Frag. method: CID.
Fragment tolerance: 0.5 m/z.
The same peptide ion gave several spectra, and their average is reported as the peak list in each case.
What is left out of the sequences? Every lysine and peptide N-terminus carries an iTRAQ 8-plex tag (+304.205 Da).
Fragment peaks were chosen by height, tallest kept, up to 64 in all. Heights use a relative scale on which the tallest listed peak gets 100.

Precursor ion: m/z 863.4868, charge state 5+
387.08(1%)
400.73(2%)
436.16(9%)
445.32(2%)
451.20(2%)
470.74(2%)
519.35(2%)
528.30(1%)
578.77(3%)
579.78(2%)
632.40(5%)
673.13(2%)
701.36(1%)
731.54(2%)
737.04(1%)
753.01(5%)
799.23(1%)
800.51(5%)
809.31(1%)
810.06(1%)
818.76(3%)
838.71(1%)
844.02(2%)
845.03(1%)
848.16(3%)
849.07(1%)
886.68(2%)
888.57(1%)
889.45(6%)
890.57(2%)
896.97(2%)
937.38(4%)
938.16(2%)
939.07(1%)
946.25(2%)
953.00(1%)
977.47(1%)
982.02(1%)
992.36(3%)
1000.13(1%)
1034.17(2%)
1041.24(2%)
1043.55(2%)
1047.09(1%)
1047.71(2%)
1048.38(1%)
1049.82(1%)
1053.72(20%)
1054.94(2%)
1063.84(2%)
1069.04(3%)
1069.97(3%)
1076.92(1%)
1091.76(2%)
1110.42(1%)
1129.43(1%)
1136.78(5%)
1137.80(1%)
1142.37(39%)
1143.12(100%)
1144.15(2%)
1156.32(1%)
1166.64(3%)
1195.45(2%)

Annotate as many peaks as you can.
y1 +K (451.20), y20 3+ (937.38), y23 3+ +GQY (1053.72), y26 3+ +PGL (1142.37), b2 +TL (519.35), b3 +L (632.40), b4 +V (731.54), b6 +SA (889.45), b5-H2O (800.51), b6-H2O 2+ (436.16), b6 13C (890.57)

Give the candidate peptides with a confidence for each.
TLLVSAPGLGQYISGAILFEETLYQSTTDGKK, 90%; or TLLVSAPGLGQYVSGAILFEETLYQSTTEGKK, 10%

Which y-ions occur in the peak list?
y1, y20, y23 and y26.